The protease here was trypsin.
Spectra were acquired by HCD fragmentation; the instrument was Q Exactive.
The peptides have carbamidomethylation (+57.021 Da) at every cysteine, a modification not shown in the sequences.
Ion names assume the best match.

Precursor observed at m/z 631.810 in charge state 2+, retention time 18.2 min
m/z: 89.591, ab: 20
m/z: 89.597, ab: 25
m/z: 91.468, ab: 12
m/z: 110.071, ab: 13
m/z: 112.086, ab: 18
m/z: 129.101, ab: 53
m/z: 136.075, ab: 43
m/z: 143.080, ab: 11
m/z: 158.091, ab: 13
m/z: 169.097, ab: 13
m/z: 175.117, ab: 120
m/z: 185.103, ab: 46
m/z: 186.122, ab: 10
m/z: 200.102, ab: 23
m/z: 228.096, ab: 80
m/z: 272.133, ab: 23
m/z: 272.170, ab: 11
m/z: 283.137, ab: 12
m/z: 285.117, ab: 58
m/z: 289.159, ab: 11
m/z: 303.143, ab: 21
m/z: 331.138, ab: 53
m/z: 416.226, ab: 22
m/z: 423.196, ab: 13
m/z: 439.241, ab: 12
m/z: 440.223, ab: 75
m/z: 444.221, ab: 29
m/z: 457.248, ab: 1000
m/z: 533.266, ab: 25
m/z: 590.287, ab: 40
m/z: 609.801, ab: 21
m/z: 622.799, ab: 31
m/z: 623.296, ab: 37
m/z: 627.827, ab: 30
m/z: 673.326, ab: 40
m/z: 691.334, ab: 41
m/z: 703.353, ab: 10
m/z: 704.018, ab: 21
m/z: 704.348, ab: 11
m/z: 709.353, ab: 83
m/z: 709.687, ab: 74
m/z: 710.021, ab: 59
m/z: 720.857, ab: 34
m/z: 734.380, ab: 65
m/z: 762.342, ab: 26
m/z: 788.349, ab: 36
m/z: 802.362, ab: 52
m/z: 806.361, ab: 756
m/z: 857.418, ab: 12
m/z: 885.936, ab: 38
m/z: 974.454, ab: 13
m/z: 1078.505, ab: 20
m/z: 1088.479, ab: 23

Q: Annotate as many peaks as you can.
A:
y1	175.117
y2	289.159
y4	457.248
y6	673.326
y7	802.362
y9	1078.505
b1	185.103
b4	590.287
b5	691.334
b6	806.361
b8	974.454
y1-NH3	158.091
y2-NH3	272.133
y4-H2O	439.241
y4-NH3	440.223
b2-NH3	331.138
b3-NH3	444.221
b6-H2O	788.349
parent-H2O^2	622.799
parent-NH3^2	623.296
internal PA	169.097
internal PAN	283.137
immonium R-NH3	112.086
immonium Y	136.075

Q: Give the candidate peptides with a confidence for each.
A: (fo)-RYIETDPANR
Est. probability: 90%

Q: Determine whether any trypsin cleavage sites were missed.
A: The count is 1, after R1.

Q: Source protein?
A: Gelsolin (GSN, P06396), residues 729 to 738; it is shared, with other genes numbering 1.

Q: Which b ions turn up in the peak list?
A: b1, b4, b5, b6 and b8.

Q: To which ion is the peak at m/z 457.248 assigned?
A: The ion at m/z 457.248 is y4, corresponding to the last 4 residues (PANR), charge 1+.